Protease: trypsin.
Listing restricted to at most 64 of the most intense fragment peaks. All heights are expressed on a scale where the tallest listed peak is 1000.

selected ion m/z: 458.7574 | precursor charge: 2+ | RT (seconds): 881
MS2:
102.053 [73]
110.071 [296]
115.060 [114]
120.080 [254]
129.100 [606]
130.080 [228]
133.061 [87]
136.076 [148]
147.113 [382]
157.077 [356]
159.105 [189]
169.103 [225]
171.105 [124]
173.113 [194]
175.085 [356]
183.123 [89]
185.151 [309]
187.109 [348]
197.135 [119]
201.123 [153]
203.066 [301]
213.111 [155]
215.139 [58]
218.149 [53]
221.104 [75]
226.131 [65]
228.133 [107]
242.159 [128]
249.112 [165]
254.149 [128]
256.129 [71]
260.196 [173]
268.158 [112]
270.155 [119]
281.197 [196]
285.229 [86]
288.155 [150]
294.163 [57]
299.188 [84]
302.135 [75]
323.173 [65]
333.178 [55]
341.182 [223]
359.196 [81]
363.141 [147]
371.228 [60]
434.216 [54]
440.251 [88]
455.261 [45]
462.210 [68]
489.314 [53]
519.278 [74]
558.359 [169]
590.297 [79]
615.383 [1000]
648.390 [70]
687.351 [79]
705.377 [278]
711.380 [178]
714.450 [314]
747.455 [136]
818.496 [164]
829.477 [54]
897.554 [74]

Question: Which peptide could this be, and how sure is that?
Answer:
* SDVGGLQIK 99%

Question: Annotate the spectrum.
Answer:
615.383 → y6
147.113 → y1
714.450 → y7
203.066 → b2
260.196 → y2
558.359 → y5
228.133 → int GGL
302.135 → b3
371.228 → y3-NH3
829.477 → y8

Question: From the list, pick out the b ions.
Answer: b2 and b3.

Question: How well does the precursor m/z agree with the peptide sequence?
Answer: Calculated m/z 458.7585 implies an error of -2.5 ppm.

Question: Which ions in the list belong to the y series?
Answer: y1, y2, y5, y6, y7 and y8.

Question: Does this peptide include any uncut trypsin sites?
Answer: Count: 0.